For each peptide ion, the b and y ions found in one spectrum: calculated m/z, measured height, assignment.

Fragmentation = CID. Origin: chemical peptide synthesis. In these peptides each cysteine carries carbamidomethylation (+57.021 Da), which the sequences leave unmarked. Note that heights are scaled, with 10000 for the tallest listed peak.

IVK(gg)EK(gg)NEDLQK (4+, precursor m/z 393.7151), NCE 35
147.113 ... 300 "y1"
194.631 ... 100 "y3^2+"
213.160 ... 1600 "b2"
228.152 ... 400 "b3^2+"
252.145 ... 100 "y4^2+"
275.171 ... 400 "y2"
276.164 ... 100 "b5^3+"
292.674 ... 200 "b4^2+"
314.179 ... 200 "b6^3+"
357.193 ... 900 "b7^3+"
373.688 ... 400 "y6^2+"
388.255 ... 800 "y3"
413.743 ... 200 "b5^2+"
433.230 ... 200 "b9^3+"
453.900 ... 10000 "y9^3+"
470.764 ... 300 "b6^2+"
475.916 ... 200 "b10^3+"
486.923 ... 6699 "y10^3+"
494.757 ... 600 "y7^2+"
503.282 ... 1300 "y4"
535.285 ... 200 "b7^2+"
559.278 ... 300 "y8^2+"
584.340 ... 200 "b4"
592.799 ... 300 "b8^2+"
632.325 ... 300 "y5"
649.341 ... 200 "b9^2+"
746.368 ... 100 "y6"

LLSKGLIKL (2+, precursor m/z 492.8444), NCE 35
227.175 ... 3132 "b2"
250.166 ... 120 "b5^2+"
260.197 ... 2651 "y2"
314.207 ... 482 "b3"
336.244 ... 120 "y6^2+"
363.250 ... 241 "b7^2+"
373.281 ... 602 "y3"
379.760 ... 3494 "y7^2+"
427.297 ... 5303 "b8^2+"
436.302 ... 10000 "y8^2+"
442.302 ... 964 "b4"
486.365 ... 1326 "y4"
499.324 ... 1326 "b5"
543.386 ... 2289 "y5"
612.408 ... 1566 "b6"
671.481 ... 964 "y6"
725.492 ... 9038 "b7"
758.513 ... 9399 "y7"
853.587 ... 2169 "b8"
871.598 ... 964 "y8"

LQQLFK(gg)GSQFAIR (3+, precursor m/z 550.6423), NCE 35
175.119 ... 400 "y1"
242.150 ... 2200 "b2"
288.203 ... 600 "y2"
317.687 ... 200 "y5^2+"
359.240 ... 1200 "y3"
361.203 ... 200 "y6^2+"
370.208 ... 1300 "b3"
389.714 ... 400 "y7^2+"
436.753 ... 600 "b6^2+"
465.264 ... 700 "b7^2+"
483.293 ... 1400 "b4"
506.309 ... 3601 "y4"
508.780 ... 700 "b8^2+"
510.783 ... 3899 "y8^2+"
572.809 ... 400 "b9^2+"
584.317 ... 3701 "y9^2+"
630.361 ... 1899 "b5"
634.367 ... 1700 "y5"
640.859 ... 1899 "y10^2+"
646.343 ... 400 "b10^2+"
681.862 ... 300 "b11^2+"
704.888 ... 10000 "y11^2+"
721.399 ... 700 "y6"
738.404 ... 400 "b12^2+"
768.918 ... 2100 "y12^2+"
778.421 ... 2400 "y7"
872.499 ... 400 "b6"
929.520 ... 200 "b7"
1016.552 ... 100 "b8"

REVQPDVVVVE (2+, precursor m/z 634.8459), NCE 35
247.129 ... 1100 "y2"
346.197 ... 300 "y3"
412.717 ... 100 "b7^2+"
445.266 ... 400 "y4"
462.251 ... 800 "b8^2+"
511.785 ... 5698 "b9^2+"
513.278 ... 900 "b4"
544.334 ... 100 "y5"
561.319 ... 10000 "b10^2+"
610.331 ... 200 "b5"
756.414 ... 700 "y7"
824.426 ... 600 "b7"
923.495 ... 1300 "b8"
1022.563 ... 2800 "b9"
1121.631 ... 300 "b10"